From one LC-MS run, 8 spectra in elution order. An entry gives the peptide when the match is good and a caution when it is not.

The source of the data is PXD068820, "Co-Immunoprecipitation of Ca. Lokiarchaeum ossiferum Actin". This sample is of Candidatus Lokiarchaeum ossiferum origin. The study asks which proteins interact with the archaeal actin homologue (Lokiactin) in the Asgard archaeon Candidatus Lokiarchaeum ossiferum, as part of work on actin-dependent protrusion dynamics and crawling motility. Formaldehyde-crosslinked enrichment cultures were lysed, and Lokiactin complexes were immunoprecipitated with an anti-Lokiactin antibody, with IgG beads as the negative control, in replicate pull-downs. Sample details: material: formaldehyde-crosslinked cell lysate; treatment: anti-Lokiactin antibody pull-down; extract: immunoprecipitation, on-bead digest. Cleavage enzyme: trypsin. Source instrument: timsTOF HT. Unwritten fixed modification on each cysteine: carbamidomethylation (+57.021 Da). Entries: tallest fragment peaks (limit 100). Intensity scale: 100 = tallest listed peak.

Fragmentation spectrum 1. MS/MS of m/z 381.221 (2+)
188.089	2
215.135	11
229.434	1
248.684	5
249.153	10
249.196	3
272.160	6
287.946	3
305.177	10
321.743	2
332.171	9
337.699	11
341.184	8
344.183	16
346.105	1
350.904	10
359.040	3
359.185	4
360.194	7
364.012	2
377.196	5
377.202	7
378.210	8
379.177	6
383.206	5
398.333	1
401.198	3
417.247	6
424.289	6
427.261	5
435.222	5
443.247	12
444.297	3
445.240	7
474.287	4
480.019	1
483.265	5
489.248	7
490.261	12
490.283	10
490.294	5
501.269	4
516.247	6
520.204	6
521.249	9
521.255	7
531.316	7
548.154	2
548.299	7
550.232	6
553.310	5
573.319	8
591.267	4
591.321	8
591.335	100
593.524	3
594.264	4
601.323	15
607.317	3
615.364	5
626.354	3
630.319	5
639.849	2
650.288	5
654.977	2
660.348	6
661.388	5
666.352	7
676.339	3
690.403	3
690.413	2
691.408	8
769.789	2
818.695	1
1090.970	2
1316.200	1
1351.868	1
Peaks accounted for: y5 (591.335), TLE internal (344.183), VTLE internal (443.247), y4 (490.283), y5-H2O (573.319), y3 (377.202), b3 (272.160), y6 (690.403)
Possible sequences:
1) AVTLETK: 60%

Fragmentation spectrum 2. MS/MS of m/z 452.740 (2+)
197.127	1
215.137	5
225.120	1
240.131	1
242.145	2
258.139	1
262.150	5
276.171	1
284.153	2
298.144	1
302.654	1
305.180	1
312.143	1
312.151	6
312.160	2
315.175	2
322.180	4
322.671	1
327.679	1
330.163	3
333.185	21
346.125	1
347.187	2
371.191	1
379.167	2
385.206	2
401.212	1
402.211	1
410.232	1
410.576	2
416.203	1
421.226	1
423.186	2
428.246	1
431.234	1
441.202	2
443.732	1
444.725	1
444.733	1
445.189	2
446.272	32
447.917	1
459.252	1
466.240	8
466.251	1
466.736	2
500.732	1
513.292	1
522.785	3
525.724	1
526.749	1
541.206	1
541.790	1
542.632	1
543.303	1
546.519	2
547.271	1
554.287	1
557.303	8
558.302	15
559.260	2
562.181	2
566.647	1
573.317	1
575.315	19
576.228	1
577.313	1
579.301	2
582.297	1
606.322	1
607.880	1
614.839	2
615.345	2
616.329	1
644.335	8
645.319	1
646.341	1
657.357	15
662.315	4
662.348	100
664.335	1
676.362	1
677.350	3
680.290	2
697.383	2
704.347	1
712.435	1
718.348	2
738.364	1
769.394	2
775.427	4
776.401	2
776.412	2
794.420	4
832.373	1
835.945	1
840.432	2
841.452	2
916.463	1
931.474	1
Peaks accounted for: y6 (662.348), y4 (446.272), y3 (333.185), y5 (575.315), y6-H2O (644.335), y5-H2O (557.303), b3-H2O (312.151), y2 (262.150), a2 (215.137), y7 (775.427), b3 (330.163), y3-H2O (315.175), b4-H2O (441.202), b5-H2O (554.287), b2-H2O (225.120), parent-H2O 2+ (443.732), y6-NH3 (645.319), y6-H2O 2+ (322.671)
Possible sequences:
1) EISEIASR: 95%
Cleavages seen: 6 of 7
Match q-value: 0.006
From protein: GDP-L-fucose synthase (NEF87_003990, A0ABY6HWA6)

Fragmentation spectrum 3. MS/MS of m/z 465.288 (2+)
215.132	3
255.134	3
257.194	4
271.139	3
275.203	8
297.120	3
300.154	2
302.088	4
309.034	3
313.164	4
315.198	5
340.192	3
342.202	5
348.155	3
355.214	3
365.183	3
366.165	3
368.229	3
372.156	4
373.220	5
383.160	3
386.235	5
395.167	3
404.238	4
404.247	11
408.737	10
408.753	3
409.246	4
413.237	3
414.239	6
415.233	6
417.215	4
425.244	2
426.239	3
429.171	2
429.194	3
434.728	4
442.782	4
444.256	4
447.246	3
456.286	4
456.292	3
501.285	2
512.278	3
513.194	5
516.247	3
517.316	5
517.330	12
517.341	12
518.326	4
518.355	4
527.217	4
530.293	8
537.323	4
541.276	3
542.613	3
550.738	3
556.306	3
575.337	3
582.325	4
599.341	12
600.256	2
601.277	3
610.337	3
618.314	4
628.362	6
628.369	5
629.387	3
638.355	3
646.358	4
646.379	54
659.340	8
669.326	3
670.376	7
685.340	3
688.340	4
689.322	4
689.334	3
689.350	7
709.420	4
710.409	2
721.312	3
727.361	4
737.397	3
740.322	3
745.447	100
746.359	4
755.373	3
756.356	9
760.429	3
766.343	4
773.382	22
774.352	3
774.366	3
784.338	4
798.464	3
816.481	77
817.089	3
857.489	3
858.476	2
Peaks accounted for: y6 (745.447), y7 (816.481), y4 (517.330), y3 (404.247), y7 2+ (408.737), y2 (275.203), DLL internal (342.202), y3-H2O (386.235), y6 2+ (373.220), y2-H2O (257.194), parent-H2O 2+ (456.286), b4 (413.237), y7-H2O (798.464), b3 (300.154)
Possible sequences:
1) IADLLEKK: 80%

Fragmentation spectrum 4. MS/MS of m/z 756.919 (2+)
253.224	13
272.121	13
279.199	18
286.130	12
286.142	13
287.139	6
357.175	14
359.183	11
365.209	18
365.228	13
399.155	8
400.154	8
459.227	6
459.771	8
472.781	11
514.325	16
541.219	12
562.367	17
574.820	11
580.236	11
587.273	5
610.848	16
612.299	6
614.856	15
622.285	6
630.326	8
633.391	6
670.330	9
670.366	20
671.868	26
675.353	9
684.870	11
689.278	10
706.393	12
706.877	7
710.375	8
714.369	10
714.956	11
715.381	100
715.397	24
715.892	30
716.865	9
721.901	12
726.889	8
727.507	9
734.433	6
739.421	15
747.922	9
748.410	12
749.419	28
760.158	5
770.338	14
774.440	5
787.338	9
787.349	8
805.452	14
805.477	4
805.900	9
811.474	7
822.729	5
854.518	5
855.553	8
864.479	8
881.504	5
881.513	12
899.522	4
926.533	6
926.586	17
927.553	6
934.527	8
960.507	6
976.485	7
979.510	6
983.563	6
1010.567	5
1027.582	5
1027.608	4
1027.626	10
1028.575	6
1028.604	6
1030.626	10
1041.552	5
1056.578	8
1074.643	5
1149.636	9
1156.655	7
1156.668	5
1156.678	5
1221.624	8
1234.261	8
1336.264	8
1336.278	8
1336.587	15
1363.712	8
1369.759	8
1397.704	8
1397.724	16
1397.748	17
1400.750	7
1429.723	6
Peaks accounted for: none made
Possible sequences: none found

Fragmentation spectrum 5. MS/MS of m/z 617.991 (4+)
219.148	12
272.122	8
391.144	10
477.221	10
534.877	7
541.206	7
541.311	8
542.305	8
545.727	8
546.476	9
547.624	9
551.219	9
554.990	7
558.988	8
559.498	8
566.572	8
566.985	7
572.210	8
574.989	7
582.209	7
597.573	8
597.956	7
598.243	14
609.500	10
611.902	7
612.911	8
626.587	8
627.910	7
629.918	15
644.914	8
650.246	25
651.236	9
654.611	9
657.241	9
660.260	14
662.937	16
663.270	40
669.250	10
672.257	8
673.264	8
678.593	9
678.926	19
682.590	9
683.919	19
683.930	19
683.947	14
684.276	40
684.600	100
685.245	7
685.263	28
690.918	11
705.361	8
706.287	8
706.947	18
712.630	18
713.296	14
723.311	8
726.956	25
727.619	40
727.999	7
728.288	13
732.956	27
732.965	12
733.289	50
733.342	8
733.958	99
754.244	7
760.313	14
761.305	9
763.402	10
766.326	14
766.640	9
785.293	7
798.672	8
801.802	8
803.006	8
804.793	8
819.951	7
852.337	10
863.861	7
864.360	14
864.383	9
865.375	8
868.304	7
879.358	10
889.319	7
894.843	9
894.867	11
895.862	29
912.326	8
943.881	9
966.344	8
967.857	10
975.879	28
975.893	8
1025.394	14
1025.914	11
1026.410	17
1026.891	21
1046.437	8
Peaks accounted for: none made
Possible sequences: none found

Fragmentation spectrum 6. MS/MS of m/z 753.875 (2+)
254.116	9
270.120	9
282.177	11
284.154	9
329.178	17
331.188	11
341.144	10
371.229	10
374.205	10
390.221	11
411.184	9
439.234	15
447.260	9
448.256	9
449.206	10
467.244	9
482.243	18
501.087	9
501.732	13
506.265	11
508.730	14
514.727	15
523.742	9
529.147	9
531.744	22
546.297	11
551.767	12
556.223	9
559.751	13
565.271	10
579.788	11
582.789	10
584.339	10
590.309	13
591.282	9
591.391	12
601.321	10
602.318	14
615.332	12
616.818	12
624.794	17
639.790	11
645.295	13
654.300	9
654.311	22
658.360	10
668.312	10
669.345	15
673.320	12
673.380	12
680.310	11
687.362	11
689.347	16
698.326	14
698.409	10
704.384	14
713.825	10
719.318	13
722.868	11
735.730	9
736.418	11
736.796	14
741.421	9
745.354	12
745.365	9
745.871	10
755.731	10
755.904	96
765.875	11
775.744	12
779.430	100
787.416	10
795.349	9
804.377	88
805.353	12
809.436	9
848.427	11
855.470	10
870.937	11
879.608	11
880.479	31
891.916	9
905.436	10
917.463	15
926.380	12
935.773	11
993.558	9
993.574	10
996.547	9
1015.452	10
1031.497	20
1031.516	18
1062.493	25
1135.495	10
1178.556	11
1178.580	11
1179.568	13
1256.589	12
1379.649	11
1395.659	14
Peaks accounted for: y7 (804.377), y9 (1031.497), b3 (329.178), y6 (689.347), y8 (917.463), y11-NH3 2+ (645.295), y10 (1178.580), y3-H2O (371.229), parent-NH3 2+ M+1 (745.871), parent-NH3 2+ (745.365)
Possible sequences:
1) LSQFNIDENGIEK: 85%
Cleavages seen: 5 of 12
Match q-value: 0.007
From protein: Iron-containing alcohol dehydrogenase (NEF87_004217, A0ABY6I025)

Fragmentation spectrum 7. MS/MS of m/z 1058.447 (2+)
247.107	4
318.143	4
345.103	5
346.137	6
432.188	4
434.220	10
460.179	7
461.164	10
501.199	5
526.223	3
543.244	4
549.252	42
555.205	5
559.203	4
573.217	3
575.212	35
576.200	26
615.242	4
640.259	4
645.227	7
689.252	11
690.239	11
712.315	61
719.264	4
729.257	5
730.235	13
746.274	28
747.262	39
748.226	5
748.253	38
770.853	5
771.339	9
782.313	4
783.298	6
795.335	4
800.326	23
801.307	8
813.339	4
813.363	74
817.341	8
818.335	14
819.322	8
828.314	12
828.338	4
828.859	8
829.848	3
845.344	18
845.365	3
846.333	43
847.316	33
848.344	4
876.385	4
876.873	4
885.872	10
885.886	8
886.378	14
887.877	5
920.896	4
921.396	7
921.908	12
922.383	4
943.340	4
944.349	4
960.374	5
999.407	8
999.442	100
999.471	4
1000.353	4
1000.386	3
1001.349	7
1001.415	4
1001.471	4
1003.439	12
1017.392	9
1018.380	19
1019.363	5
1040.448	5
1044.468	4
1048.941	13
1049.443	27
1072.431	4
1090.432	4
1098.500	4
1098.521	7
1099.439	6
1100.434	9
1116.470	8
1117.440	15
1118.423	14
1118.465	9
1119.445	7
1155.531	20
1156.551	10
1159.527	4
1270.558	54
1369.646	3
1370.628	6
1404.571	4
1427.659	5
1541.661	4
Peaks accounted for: none made
Possible sequences: unassigned

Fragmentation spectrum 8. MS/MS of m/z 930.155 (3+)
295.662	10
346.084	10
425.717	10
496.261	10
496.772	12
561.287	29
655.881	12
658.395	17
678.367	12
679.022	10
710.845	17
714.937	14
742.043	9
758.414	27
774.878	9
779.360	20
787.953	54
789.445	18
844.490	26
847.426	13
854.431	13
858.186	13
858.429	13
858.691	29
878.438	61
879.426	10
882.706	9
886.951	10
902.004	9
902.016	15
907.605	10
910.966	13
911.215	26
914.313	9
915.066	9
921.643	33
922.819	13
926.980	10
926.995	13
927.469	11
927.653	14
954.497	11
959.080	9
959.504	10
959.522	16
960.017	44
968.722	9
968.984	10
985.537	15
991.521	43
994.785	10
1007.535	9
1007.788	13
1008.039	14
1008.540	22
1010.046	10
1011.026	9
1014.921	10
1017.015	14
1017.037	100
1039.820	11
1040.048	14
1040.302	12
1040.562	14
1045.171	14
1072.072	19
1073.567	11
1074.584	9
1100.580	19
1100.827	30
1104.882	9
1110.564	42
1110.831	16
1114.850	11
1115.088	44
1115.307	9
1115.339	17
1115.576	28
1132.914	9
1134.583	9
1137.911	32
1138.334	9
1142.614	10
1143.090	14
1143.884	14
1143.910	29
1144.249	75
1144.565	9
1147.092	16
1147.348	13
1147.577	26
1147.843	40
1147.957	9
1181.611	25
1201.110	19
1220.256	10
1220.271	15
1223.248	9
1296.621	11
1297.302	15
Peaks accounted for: none made
Possible sequences: no confident match